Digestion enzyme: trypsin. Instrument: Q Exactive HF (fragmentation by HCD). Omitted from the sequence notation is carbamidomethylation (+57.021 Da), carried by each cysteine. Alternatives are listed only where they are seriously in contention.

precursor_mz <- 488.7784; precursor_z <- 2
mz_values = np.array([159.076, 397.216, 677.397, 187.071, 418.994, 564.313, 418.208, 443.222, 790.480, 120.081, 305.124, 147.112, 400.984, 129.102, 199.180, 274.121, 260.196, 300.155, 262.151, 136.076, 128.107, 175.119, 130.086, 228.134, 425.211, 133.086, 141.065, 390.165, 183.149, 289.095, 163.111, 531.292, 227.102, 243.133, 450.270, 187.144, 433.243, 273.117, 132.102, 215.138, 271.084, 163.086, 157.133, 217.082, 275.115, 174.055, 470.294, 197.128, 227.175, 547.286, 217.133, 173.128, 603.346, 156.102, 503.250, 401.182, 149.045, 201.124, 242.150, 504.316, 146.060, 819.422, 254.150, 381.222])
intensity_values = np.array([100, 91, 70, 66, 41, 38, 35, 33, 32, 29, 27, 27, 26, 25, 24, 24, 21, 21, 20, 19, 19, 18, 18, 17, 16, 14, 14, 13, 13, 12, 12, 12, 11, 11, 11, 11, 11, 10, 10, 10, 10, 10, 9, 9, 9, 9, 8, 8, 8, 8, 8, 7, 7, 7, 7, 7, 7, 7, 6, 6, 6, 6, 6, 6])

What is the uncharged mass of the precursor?
975.542 Da [(m/z − 1.00728) × 2].

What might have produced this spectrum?
DALLNW[+3.9949]LK
Reliability: 0.90

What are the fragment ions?
129.102 [y1-H2O] | 130.086 [y1-NH3] | 147.112 [y1] | 159.076 [a2] | 187.071 [b2] | 260.196 [y2] | 300.155 [b3] | 418.208 [LNW[+3.9949] internal] | 433.243 [y3-NH3] | 450.270 [y3] | 531.292 [LLNW[+3.9949] internal] | 547.286 [y4-NH3] | 564.313 [y4] | 677.397 [y5] | 790.480 [y6]